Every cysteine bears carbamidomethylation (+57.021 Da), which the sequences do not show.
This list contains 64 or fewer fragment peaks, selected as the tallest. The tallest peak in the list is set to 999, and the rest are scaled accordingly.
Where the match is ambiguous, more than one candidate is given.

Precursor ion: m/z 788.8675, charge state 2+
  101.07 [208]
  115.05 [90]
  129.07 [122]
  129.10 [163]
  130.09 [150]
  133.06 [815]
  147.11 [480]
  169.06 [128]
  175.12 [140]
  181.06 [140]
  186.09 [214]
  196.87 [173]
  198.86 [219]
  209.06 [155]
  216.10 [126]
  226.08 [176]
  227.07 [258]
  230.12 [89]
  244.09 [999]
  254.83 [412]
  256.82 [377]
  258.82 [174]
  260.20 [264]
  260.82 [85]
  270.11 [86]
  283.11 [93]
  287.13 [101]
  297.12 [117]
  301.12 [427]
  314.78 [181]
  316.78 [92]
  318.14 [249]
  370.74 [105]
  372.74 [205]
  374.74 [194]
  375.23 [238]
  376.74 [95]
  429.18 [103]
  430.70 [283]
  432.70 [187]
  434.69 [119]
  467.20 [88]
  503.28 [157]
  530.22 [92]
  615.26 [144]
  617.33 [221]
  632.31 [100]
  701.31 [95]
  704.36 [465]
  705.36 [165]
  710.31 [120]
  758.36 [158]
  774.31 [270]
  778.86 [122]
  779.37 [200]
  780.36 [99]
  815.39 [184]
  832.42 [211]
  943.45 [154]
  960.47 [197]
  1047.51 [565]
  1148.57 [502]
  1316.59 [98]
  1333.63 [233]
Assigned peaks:
b2	244.09
y9	1047.51
y10	1148.57
y1	147.11
y6	704.36
b3	301.12
y2	260.20
b2-NH3	227.07
y3	375.23
y5	617.33
internal QG	186.09
y7	832.42
imm Q	101.07
y7-NH3	815.39
b2-H2O	226.08
y1-H2O	129.10
y4	503.28
y8-NH3	943.45
y1-NH3	130.09
a2	216.10
b4	429.18
internal GQT	287.13
p-NH3++	780.36
b3-H2O	283.11
b5	530.22
internal QT	230.12
First choice: DQGQTSQQSNQDLK
P(correct): 99%
Mods: none; Chemical formula: C61H101N21O28; Calculated monoisotopic mass: 1575.7125 Da; Mass error: +5.0 ppm; Bonds covered: 11 of 13; Species: Candida albicans; Stretches of unproven order: D1-Q2, S6-Q7

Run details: Species: Candida albicans. The sample: material: isolated mitochondria; extract: FASP trypsin digest. The protease here was trypsin. Run on LTQ Orbitrap Elite, fragmented with HCD.